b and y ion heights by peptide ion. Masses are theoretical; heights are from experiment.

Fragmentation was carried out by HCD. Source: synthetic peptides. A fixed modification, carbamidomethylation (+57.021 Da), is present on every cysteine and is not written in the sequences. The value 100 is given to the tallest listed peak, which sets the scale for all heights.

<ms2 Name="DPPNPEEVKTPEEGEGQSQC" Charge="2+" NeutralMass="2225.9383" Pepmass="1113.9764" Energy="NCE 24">
<productMz>179.048 213.087 307.107 310.140 394.139 424.183 521.235 522.198 579.219 650.278 708.262 765.283 779.321 824.870 878.389 894.326 902.389 917.411 960.927 1006.484 1007.937 1024.956 1056.463 1107.532 1120.421 1221.469 1333.627 1349.564 1448.632 1462.670 1519.691 1577.675 1648.734 1705.755 1706.717 1803.770 1833.814 1917.813 1920.846</productMz>
<intensity>8 16 18 8 33 49 3 4 18 9 3 21 17 2 36 10 43 12 10 15 100 54 93 35 53 21 9 30 15 15 4 7 12 3 2 28 10 2 5</intensity>
<ann>"y1" "b2" "y2" "b3" "y3" "b4" "b5" "y4" "y5" "b6" "y6" "y7" "b7" "b15^2" "b8" "y8" "y16^2" "b17^2" "b18^2" "b9" "y18^2" "b19^2" "y19^2" "b10" "y10" "y11" "b12" "y12" "y13" "b13" "b14" "y14" "b15" "b16" "y15" "y16" "b17" "y17" "b18"</ann>
</ms2>

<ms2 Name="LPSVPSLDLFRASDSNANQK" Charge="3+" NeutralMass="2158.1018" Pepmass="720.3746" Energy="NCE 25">
<productMz>147.113 211.144 275.171 298.176 389.214 397.245 661.326 675.842 733.355 749.899 789.897 833.413 881.940 885.955 931.474 974.990 1023.516</productMz>
<intensity>2 10 1 7 1 16 4 4 1 2 1 3 100 1 6 28 7</intensity>
<ann>"y1" "b2" "y2" "b3" "y3" "b4" "y6" "y12^2" "y13^2" "b14^2" "y14^2" "y15^2" "y16^2" "b17^2" "y17^2" "y18^2" "y19^2"</ann>
</ms2>

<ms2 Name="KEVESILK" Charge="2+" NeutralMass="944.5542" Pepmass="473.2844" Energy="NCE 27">
<productMz>147.113 258.145 260.197 287.148 357.213 373.281 460.313 486.256 573.288 589.356 686.372 688.424 799.456 817.467</productMz>
<intensity>43 6 23 1 5 3 14 4 7 16 25 65 29 100</intensity>
<ann>"y1" "b2" "y2" "b5^2" "b3" "y3" "y4" "b4" "b5" "y5" "b6" "y6" "b7" "y7"</ann>
</ms2>

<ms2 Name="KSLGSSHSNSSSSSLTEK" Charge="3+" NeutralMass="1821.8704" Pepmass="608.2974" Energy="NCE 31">
<productMz>147.113 216.134 276.155 349.185 377.203 392.701 449.723 493.239 536.755 560.304 577.319 632.294 664.351 667.303 697.363 719.326 747.837 751.383 774.368 784.395 804.379 838.415 838.890 847.895 925.447 1039.490 1126.522</productMz>
<intensity>16 7 7 17 14 13 13 14 5 5 5 9 6 7 10 3 33 13 8 4 44 21 27 100 20 16 15</intensity>
<ann>"y1" "b2" "y2" "b7^2" "y3" "b8^2" "b9^2" "b10^2" "b11^2" "b6" "y5" "y12^2" "y6" "b14^2" "b7" "y14^2" "y15^2" "y7" "b16^2" "b8" "y16^2" "y8" "b17^2" "y17^2" "y9" "y10" "y11"</ann>
</ms2>

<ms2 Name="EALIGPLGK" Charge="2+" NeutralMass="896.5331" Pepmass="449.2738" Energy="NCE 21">
<productMz>147.113 201.087 204.134 207.639 292.692 314.171 317.218 349.234 384.753 414.271 427.255 471.293 484.277 581.329 584.377 694.413 697.461 768.498</productMz>
<intensity>1 13 6 1 5 10 1 8 1 7 2 100 1 1 30 1 13 1</intensity>
<ann>"y1" "b2" "y2" "y4^2" "y6^2" "b3" "y3" "y7^2" "y8^2" "y4" "b4" "y5" "b5" "b6" "y6" "b7" "y7" "y8"</ann>
</ms2>

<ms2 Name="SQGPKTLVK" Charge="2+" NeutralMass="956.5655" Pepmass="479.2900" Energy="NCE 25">
<productMz>147.113 216.098 246.181 273.119 356.703 359.265 371.745 435.774 460.313 685.461 712.399 742.482 811.467</productMz>
<intensity>100 60 13 11 9 4 32 10 4 17 30 86 61</intensity>
<ann>"y1" "b2" "y2" "b3" "b7^2" "y3" "y7^2" "y8^2" "y4" "y6" "b7" "y7" "b8"</ann>
</ms2>